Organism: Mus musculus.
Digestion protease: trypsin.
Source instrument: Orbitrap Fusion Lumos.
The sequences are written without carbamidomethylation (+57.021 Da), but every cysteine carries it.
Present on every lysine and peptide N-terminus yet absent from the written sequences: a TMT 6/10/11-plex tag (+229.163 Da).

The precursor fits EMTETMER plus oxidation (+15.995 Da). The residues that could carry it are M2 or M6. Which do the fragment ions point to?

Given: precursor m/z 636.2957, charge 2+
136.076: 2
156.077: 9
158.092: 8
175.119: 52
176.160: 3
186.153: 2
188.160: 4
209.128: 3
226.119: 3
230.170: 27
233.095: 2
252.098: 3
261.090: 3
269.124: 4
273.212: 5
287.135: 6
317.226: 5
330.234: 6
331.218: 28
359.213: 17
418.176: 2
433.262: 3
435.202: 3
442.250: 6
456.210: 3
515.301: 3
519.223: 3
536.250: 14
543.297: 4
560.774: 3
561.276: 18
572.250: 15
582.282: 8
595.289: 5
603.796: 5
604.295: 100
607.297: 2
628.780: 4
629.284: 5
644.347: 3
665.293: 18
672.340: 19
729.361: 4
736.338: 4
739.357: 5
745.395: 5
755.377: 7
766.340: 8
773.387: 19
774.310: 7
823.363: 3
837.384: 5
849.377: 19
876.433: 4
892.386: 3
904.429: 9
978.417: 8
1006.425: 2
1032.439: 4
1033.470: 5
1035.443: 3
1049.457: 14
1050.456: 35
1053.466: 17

Take y4 at 536.250, y5 at 665.293 and y6 at 766.340: this evidence fits M2 and not M6. The modification is on M2: EM(ox)TETMER.

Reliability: 99%
Identified fragments:
604.30 → prec-CH4SO++
175.12 → y1
331.22 → a1
230.17 → intact tag
773.39 → b5-CH4SO
849.38 → y7-CH4SO
672.34 → b4-CH4SO
665.29 → y5
359.21 → b1
536.25 → y4
904.43 → b6-CH4SO
766.34 → y6
158.09 → y1-NH3
287.14 → y2-NH3
442.25 → b2-CH4SO
1033.47 → b7-CH4SO
837.38 → b5
543.30 → b3-CH4SO
736.34 → b4
435.20 → y3
519.22 → y4-NH3
418.18 → y3-NH3
607.30 → b3